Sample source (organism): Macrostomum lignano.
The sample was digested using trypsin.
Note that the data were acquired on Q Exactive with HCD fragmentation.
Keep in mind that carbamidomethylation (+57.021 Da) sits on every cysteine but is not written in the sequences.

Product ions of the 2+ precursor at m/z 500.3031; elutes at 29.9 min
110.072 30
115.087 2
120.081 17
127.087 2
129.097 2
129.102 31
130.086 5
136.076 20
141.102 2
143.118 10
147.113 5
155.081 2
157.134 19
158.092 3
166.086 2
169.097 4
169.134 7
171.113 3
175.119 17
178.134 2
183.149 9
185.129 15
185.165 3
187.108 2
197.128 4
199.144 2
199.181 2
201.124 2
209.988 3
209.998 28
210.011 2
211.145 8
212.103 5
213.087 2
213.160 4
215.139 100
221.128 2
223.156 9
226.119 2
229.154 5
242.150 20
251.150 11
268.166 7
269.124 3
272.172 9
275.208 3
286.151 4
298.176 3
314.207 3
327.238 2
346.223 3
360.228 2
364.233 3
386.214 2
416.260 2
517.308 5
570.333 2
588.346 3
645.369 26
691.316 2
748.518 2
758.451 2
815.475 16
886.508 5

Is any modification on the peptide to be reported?
Modifications to report: none.

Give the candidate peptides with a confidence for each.
LAGLGATIQR
Est. probability: 99%
Could also be: none close

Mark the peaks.
175.119: y1, 416.260: y3, 517.308: y4, 588.346: y5, 645.369: y6, 758.451: y7, 815.475: y8, 886.508: y9, 185.129: b2, 242.150: b3, 158.092: y1-NH3, 286.151: y2-NH3, 570.333: y5-H2O, 157.134: a2

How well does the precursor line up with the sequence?
Calculation gives m/z 500.3009, hence an error of +4.4 ppm.

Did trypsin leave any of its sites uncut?
It has none.

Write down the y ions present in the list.
y1, y3, y4, y5, y6, y7, y8 and y9.